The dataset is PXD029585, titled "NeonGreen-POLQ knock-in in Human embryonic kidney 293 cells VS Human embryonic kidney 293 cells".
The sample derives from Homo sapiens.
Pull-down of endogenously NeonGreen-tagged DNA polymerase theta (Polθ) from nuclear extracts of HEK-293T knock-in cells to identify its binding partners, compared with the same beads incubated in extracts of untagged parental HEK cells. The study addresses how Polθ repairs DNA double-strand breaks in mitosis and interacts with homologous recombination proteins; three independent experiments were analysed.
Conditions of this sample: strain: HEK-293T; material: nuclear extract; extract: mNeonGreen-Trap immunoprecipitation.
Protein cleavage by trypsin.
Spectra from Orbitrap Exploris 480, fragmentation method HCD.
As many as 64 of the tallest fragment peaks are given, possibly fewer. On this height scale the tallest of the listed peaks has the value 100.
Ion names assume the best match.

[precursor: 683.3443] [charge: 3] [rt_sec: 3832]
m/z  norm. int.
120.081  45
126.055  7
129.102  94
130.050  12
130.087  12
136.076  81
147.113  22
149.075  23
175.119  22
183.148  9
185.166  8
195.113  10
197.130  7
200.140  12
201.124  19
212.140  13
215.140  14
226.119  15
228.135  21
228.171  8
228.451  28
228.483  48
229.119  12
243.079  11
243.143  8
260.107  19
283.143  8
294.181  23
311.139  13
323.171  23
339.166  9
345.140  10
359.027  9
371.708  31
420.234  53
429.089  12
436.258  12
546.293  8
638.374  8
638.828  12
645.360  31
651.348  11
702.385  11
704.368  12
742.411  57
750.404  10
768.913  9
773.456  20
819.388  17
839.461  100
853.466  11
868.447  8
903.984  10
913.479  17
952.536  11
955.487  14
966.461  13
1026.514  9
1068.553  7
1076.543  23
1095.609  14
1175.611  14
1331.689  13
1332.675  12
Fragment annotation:
ion	m/z
y1 +K	147.11
y2 +F	294.18
y5 +NKD	651.35
y7 +YV	913.48
y8 +Y	1076.54
y9 +V	1175.61
y11 +GV	1331.69
b2 +MQ	260.11
y1-H2O	129.10
y1-NH3	130.09
b2-NH3	243.08
internal-TEN	345.14
Imm-F	120.08
Imm-Y	136.08
Top hit: MQTENLGVVYYVNKDFK, secure
PTMs: none | Formula: C93H142N22O28S | Calculated monoisotopic mass: 2047.0085 Da | Explained intensity: 31% | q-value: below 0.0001 | Protein match: DnaJ homolog subfamily B member 14 (DNAJB14, Q8TBM8) | Residues: 289-305 | Protein's organism: Homo sapiens
Apparently also in the isolation window: VKPTFSLPPQLPPPVNTSK (3+, m/z 683.06): b2 228.17, y6 645.36, y7 742.41, b7 773.46, y8 839.46